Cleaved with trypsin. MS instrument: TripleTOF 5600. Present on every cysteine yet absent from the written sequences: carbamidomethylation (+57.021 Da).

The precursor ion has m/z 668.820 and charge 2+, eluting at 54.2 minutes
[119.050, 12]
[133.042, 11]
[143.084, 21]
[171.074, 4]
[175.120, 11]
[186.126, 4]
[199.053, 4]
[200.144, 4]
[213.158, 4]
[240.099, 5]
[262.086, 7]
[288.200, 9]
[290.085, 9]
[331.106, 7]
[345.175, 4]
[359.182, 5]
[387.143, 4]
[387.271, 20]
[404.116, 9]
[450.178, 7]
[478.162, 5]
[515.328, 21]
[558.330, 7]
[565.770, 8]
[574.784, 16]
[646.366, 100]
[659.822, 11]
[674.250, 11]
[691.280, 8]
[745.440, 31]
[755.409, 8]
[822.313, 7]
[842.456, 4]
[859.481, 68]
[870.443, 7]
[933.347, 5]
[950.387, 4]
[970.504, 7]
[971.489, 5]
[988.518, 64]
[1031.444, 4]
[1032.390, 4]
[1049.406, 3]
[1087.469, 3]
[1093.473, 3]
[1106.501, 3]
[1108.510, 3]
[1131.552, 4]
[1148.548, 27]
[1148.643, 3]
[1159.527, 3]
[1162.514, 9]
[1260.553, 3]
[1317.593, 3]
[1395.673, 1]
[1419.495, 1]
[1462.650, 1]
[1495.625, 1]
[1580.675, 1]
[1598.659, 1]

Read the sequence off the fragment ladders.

The precursor is at m/z 668.820, its charge is 2+, and its neutral mass is 1335.625 Da.

y ions read from the C-terminal end; the starting point is water plus a proton (19.018):
y1 175.120: +156.102 = R
y2 288.200: +113.080 = L/I
y3 387.271: +99.071 = V
y4 515.328: +128.057 = Q
y5 646.366: +131.038 = M
y6 745.440: +99.074 = V
y7 859.481: +114.041 = N
y8 988.518: +129.037 = E
y9 1148.548: +160.030 = C(+57.02)
The last y ion falls 188.08 short of MH+, which corresponds to a gap that fits S + T (order open)

The b ladder begins at 1.007 (a proton) and is read from the N-terminus:
b(n) 478.162: +477.155 = an unassigned stretch
b(n) 691.280: +213.118 = a gap that fits G + R, or N + V (order open)
b(n) 822.313: +131.033 = M
b(n) 950.387: +128.074 = Q
From: last b ion; to: whole peptide (MH+ - H2O); difference: 368.24 = an unassigned stretch

Sequence with mass gaps: {188.08}CENVMQVLR. Leu and Ile weigh the same, so both are written L.

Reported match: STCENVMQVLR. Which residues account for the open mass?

188.08 Da is ST, whose residues add up to 188.080.
Peptide mass: 1335.628 Da (calculated).

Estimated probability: 99%
Assigned peaks: C(cam) immonium at 133.042; b2-18 at 171.074; y1 at 175.120; int VL at 213.158; int TC at 262.086; y2 at 288.200; b3-18 at 331.106; y3 at 387.271; b4 at 478.162; y4 at 515.328; y9-18(2+) at 565.770; y9(2+) at 574.784; y5 at 646.366; precursor-18(2+) at 659.822; b6-17 at 674.250; b6 at 691.280; y6 at 745.440; b7 at 822.313; y7-17 at 842.456; y7 at 859.481; b8-17 at 933.347; b8 at 950.387; y8-18 at 970.504; y8-17 at 971.489; y8 at 988.518; b9-18 at 1031.444; y9 at 1148.548; b10 at 1162.514